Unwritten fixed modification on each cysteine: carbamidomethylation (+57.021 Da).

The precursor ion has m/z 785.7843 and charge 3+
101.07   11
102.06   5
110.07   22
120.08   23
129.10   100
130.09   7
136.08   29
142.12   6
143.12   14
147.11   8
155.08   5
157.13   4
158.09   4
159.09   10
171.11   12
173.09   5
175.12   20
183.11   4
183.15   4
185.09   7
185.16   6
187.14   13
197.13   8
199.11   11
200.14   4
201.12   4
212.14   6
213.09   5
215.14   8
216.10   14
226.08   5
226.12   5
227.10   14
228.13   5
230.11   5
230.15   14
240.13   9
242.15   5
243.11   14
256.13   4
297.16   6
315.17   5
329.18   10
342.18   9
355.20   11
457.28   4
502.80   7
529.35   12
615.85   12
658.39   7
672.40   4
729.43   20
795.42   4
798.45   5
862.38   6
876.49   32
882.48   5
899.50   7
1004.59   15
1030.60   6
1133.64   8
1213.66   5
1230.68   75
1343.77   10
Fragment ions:
| m/z | ion |
|---|---|
| 101.07 | Imm-Q |
| 102.06 | Imm-E |
| 120.08 | Imm-F |
| 158.09 | y1-NH3 |
| 175.12 | y1 |
| 187.14 | a2 |
| 197.13 | b2-H2O |
| 199.11 | PE-CO internal |
| 200.14 | QV-CO internal |
| 212.14 | TK-H2O internal |
| 215.14 | b2 |
| 216.10 | SQ internal |
| 227.10 | PE internal |
| 228.13 | QV internal |
| 230.15 | TK internal |
| 242.15 | QL internal |
| 243.11 | NQ internal |
| 297.16 | QVS-H2O internal |
| 315.17 | QVS internal |
| 329.18 | SQL internal |
| 342.18 | NQV internal |
| 355.20 | PEK internal |
| 457.28 | b4 |
| 502.80 | y8++ |
| 529.35 | y4 |
| 615.85 | y10++ |
| 658.39 | y5 |
| 672.40 | y11++ |
| 729.43 | y6 |
| 876.49 | y7 |
| 882.48 | b8-NH3 |
| 899.50 | b8 |
| 1004.59 | y8 |
| 1133.64 | y9 |
| 1213.66 | y10-NH3 |
| 1230.68 | y10 |
| 1343.77 | y11 |
Likeliest peptide: ITKNQVSQLLPEKFAEQLIR
Estimated probability: 0.99
PTMs: none
Calculated monoisotopic mass: 2354.3322 Da
Bonds covered: 12 of 19
Protein match: Deoxynucleoside triphosphate triphosphohydrolase SAMHD1 (SAMHD1, Q9Y3Z3)
Protein positions: 532-551
Organism: Homo sapiens
Observed mass: 2354.331 Da

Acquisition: This sample is of Homo sapiens origin. The sample: material: peripheral blood mononuclear cells; treatment: inflammatory stimulation; extract: cytoplasmic protein fraction; method: Q Exactive, shotgun LC-MS/MS. The protease here was trypsin. The peptide ions were fragmented by HCD.